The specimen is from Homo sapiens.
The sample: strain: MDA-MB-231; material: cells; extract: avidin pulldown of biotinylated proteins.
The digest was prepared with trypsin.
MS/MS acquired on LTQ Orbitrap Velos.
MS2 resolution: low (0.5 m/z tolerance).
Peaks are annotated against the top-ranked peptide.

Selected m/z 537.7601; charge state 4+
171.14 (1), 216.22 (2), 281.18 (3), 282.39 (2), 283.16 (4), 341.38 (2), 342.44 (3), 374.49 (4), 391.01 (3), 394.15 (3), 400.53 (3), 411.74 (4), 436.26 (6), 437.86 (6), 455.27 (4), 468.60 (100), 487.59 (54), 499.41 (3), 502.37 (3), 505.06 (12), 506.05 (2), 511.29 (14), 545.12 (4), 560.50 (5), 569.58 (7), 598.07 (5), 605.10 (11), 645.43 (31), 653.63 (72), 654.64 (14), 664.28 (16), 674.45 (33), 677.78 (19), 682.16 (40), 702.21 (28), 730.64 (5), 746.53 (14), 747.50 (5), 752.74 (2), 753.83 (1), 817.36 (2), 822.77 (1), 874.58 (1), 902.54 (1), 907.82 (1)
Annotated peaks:
* 499.41 = y5+
* 411.74 = y8++
* 505.06 = y10++
* 569.58 = y11++
* 605.10 = y12++
* 653.63 = y13++
* 702.21 = y14++
* 468.60 = y14+++
* 674.45 = y20+++
* 645.43 = b6+
* 746.53 = b7+
* 664.28 = b13++
Assignment: (cam)-ASGDKETPPAEGEGHEAPIAK
Probability correct: 55%
Other candidates: ASGDKE(cam)TPPAEGEGHEAPIAK, 10%; ASGD(cam)KETPPAEGEGHEAPIAK, 10%; ASGDK(cam)ETPPAEGEGHEAPIAK, 5%; none of these, 20%
Localization is not certain.
Source protein: SH3 and PX domain-containing protein 2A (SH3PXD2A, Q5TCZ1) | Location: 355-375 | Species: Homo sapiens | Measured neutral mass: 2147.011 Da